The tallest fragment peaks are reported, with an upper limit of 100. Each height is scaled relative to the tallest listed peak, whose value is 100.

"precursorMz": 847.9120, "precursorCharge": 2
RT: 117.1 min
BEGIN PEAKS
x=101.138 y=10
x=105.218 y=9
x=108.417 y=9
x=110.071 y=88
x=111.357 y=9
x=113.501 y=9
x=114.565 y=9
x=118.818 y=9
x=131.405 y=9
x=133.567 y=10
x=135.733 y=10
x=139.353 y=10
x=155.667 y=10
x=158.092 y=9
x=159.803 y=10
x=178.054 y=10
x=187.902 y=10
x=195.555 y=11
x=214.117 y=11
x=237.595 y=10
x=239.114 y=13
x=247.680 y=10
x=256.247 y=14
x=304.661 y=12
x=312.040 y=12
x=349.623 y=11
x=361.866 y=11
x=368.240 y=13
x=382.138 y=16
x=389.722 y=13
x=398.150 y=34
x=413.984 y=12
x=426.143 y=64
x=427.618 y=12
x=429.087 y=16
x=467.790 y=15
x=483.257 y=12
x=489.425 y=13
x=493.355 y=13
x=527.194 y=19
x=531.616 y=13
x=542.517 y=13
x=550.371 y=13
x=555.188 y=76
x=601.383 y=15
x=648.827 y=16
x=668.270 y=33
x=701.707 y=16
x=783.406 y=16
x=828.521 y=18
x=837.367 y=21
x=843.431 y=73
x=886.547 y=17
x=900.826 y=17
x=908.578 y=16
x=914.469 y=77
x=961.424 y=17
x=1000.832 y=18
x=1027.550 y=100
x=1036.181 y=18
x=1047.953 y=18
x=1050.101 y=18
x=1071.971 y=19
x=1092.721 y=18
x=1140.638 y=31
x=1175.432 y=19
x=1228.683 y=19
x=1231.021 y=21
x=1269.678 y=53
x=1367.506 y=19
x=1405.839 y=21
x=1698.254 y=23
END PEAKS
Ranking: {"[Acetyl]-MDHEILAPVSAQGER": "90%"}
Formula: C71H115N21O25S | Monoisotopic mass: 1693.8094 Da | Precursor mass error: +0.0 ppm | Explained intensity: 46% | Protein match: Atlastin (MGAL_10B030732, A0A8B6CTY3) | Taxon: Mytilus galloprovincialis | Residues whose order the peaks leave open: M1-H3, P8-R15
What each peak is:
110.071	immonium H
158.092	y(1)-NH3
382.138	int DHE
398.150	a(3)
426.143	b(3)
483.257	int PVSAQ
527.194	a(4)
555.188	b(4)
668.270	b(5)
843.431	y(8)
914.469	y(9)
1027.550	y(10)
1140.638	y(11)
1269.678	y(12)

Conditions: The sample was sourced from Mytilus galloprovincialis. Sample conditions: run type: fraction series; material: gills; mixed conditions: control, solvent control (acetone) and TDCPP 10 µg/L at 7 and 28 days; extract: high pH reversed-phase peptide fraction; fraction: fraction 1. Digested with trypsin. MS/MS acquired on LTQ Orbitrap Elite.